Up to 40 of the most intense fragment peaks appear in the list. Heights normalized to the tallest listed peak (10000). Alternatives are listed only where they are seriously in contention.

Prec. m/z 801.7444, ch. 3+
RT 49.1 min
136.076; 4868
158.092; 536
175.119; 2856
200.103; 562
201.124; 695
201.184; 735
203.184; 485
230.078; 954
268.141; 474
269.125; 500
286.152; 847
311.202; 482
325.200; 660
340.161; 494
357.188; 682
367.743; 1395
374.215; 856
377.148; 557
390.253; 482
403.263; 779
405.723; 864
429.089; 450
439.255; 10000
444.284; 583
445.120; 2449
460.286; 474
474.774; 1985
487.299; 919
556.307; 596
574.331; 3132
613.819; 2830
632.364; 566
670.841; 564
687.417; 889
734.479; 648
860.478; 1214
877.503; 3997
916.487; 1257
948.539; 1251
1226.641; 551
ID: [+304.2054]-RTSIDAYDNFDNISLAQR
Confidence: 0.99
Could also be: none in contention
Modifications: an iTRAQ 8-plex tag on the N-terminus
Precursor mass error: -0.8 ppm
Bond coverage: 12 of 17
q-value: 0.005
Order taken from the database: R1-S3, I4-D5, D11-N12, A16-Q17
Labelled peaks:
m/z 136.076: imm. Y
m/z 158.092: y1-NH3
m/z 175.119: y1
m/z 200.103: internal AQ
m/z 201.124: internal SI
m/z 230.078: internal DN
m/z 286.152: y2-NH3
m/z 325.200: b3++
m/z 357.188: y3-NH3
m/z 374.215: y3
m/z 377.148: internal DNF
m/z 439.255: b5++
m/z 474.774: b6++
m/z 487.299: y4
m/z 556.307: b7++
m/z 574.331: y5
m/z 613.819: b8++
m/z 632.364: b3-NH3
m/z 670.841: b9++
m/z 687.417: y6
m/z 860.478: b5-NH3
m/z 877.503: b5
m/z 916.487: y8
m/z 948.539: b6
m/z 1226.641: b8

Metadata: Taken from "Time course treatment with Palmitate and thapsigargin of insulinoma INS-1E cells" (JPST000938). Sample source (organism): Rattus rattus. Recorded for this sample: material: INS-1E insulinoma cells; strain: INS-1E. The protein sample was treated with trypsin for digestion. The measurements used LTQ Orbitrap Velos as the mass spectrometer and HCD for fragmentation.